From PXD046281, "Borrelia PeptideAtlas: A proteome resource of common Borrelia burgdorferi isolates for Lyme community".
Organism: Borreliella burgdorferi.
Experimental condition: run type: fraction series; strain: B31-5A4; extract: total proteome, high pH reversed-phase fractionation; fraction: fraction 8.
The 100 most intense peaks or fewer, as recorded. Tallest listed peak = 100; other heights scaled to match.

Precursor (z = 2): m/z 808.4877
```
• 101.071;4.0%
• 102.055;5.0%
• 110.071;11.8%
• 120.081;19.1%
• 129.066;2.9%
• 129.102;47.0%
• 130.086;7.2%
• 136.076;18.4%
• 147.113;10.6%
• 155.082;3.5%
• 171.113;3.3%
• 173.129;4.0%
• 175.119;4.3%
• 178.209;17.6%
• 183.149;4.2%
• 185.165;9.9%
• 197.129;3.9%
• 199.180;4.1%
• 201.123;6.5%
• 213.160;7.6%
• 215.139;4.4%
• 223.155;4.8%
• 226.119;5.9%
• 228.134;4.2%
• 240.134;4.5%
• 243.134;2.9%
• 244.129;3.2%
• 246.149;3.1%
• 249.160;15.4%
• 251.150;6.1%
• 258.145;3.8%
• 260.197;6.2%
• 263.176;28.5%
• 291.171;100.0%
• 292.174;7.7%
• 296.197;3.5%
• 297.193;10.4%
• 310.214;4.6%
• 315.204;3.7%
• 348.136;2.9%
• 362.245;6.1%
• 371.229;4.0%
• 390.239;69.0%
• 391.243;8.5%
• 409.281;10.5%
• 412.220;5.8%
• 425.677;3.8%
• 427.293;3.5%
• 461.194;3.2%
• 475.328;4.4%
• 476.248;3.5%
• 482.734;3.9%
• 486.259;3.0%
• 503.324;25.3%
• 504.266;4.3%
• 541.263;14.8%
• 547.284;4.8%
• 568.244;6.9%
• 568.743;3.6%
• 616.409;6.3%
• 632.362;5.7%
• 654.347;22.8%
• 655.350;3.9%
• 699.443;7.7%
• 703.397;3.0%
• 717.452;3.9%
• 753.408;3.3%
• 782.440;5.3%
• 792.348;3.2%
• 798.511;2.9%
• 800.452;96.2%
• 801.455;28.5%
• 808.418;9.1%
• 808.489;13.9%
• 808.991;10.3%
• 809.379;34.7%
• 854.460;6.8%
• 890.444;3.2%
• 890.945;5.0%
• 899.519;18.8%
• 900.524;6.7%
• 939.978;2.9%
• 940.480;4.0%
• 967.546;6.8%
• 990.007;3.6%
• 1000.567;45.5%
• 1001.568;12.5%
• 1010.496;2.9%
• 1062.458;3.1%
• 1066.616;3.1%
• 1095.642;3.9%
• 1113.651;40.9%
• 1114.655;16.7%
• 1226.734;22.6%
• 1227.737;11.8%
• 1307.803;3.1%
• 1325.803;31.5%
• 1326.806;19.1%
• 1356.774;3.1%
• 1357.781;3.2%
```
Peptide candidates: no peptide assigned